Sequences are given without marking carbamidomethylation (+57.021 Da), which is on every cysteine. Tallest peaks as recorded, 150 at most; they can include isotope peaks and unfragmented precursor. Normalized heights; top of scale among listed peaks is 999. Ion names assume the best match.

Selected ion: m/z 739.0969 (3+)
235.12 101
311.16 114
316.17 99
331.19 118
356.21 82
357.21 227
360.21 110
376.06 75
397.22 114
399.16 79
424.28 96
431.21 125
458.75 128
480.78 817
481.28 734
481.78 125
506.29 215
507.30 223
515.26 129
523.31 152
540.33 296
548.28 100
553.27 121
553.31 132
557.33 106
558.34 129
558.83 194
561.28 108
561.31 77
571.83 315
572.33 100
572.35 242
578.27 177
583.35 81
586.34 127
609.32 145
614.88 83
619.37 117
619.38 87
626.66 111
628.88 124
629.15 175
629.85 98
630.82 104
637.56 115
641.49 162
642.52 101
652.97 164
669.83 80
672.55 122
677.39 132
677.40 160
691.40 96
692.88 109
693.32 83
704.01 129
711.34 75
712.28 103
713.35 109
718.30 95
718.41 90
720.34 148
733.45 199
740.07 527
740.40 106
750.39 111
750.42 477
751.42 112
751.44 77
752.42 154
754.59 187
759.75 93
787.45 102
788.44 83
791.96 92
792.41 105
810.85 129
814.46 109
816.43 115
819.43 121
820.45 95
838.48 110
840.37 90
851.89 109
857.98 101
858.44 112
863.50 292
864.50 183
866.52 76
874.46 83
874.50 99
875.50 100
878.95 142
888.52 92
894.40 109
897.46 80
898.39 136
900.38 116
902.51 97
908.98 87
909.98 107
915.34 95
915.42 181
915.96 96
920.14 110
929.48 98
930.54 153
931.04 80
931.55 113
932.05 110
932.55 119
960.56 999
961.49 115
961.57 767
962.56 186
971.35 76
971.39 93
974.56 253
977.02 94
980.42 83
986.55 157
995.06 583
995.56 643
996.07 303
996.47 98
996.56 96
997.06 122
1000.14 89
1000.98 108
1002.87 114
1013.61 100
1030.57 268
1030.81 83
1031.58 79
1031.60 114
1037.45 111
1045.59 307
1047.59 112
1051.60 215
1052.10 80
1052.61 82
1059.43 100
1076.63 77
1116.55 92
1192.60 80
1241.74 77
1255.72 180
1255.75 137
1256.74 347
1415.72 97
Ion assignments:
| m/z | ion |
|---|---|
| 506.29 | y4 |
| 619.37 | y5 +L |
| 750.42 | y6 +M |
| 863.50 | y7 +I |
| 960.56 | y8 +P |
| 480.78 | y8²⁺ |
| 1241.74 | y11 +APL |
| 838.48 | y15²⁺ |
| 930.54 | y17²⁺ +IA |
| 995.06 | y18²⁺ +E |
| 1051.60 | y19²⁺ +L |
| 356.21 | b3 +LLE |
| 540.33 | b5 +IA |
| 974.56 | b9 |
| 1045.59 | b10 +A |
| 523.31 | b10²⁺ |
| 571.83 | b11²⁺ +P |
| 1255.75 | b12 +L |
| 733.45 | b14²⁺ +PI |
| 986.55 | y18-NH3²⁺ |
| 481.28 | y8²⁺ iso1 |
| 481.78 | y8²⁺ iso2 |
| 572.33 | b11²⁺ iso1 |
| 751.42 | y6 iso1 |
| 864.50 | y7 iso1 |
| 931.04 | y17²⁺ iso1 |
| 995.56 | y18²⁺ iso1 |
| 1052.10 | y19²⁺ iso1 |
| 1052.61 | y19²⁺ iso2 |
Peptide matches:
- LLEIAPHLSAPLPIMLPVYK	99%
Mods: none
Formula: C107H175N23O25S
Precursor error: -7.3 ppm
Share of listed intensity explained: 35%
Bond coverage: 12 of 19
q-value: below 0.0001
Protein: Glycerol-3-phosphate dehydrogenase, mitochondrial (GPD2, P43304)

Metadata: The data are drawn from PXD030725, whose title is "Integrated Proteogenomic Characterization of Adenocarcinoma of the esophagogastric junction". Sample source (organism): Homo sapiens. Experimental condition: material: esophagogastric junction tissue. Protease: trypsin. The instrument was autoflex.